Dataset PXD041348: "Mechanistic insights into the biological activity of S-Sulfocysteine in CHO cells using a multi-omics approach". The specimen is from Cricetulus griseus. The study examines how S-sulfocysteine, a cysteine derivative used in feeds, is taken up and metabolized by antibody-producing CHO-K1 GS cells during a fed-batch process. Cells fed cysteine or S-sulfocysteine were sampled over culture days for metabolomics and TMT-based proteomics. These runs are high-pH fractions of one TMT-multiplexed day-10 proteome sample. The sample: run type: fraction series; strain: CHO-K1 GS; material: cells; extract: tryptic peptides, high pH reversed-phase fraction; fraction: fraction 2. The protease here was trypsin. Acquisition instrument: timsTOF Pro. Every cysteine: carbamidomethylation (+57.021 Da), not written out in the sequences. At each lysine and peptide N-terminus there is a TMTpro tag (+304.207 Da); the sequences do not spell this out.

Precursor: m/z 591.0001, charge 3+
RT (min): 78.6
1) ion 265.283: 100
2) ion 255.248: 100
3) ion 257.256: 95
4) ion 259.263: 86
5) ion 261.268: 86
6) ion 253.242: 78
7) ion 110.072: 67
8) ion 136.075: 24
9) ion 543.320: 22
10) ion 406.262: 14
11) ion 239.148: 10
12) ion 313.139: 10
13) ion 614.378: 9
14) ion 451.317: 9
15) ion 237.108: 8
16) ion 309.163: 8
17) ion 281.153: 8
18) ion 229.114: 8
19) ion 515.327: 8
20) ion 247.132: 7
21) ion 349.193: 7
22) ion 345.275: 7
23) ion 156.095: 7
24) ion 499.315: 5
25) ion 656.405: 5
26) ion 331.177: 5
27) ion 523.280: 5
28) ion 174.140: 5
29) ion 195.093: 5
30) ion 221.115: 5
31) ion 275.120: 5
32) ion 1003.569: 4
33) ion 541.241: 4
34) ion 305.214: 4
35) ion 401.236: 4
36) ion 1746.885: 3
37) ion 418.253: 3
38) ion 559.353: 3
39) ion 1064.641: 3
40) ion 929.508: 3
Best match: THLASDDLYK (high)
Theoretical neutral mass: 1769.9809 Da | Precursor mass error: -1.4 ppm | Bonds covered: 6 of 9 | Observed mass: 1769.978 Da | Residues the ladder does not order: A4-D6, D7-L8
Marked peaks: 110.07 immonium H | 136.08 immonium Y | 305.21 tag ion | 406.26 b1 | 451.32 y1 | 515.33 a2 | 543.32 b2 | 614.38 y2 | 656.41 b3 | 929.51 b6